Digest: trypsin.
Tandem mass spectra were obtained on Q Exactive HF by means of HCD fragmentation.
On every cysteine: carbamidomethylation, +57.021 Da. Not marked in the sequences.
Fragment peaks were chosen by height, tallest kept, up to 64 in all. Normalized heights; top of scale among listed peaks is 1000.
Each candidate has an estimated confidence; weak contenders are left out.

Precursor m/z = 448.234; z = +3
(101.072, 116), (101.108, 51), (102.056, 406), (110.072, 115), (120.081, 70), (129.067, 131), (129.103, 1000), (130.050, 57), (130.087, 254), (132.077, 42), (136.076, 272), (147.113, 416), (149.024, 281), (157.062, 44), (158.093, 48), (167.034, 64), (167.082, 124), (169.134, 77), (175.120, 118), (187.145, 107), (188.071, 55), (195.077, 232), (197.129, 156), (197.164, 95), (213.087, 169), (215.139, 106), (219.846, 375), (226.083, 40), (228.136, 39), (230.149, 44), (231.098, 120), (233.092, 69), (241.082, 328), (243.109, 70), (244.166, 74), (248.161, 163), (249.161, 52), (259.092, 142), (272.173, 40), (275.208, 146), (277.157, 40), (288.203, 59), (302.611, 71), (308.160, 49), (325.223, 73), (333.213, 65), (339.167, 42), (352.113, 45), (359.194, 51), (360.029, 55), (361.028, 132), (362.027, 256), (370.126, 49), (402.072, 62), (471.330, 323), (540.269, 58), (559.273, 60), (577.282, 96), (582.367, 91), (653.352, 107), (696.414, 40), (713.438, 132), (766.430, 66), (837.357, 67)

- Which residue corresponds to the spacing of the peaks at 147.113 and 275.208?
  Observed 128.095, residue mass 128.095, matched to lysine (K).

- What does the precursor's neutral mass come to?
  In daltons, 1341.680, from (m/z − 1.00728) × 3.

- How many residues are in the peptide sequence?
  The peptide has 11 residues.

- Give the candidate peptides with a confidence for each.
  EEEEINQPVKK
Estimated probability: 99%

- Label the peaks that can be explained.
    129.103 y1-H2O+
  147.113 y1+
  102.056 a1+
  241.082 b2-H2O+
  471.330 y4+
  130.087 y1-NH3+
  275.208 y2+
  259.092 b2+
  713.438 y6+
  231.098 a2+
  101.072 Q immonium
  582.367 y5-NH3+
  325.223 int PVK
  101.108 K immonium
  370.126 b3-H2O+
  696.414 y6-NH3+

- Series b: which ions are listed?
  b2.

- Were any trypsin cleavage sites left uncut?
  The enzyme failed to cut after K10, giving a count of 1.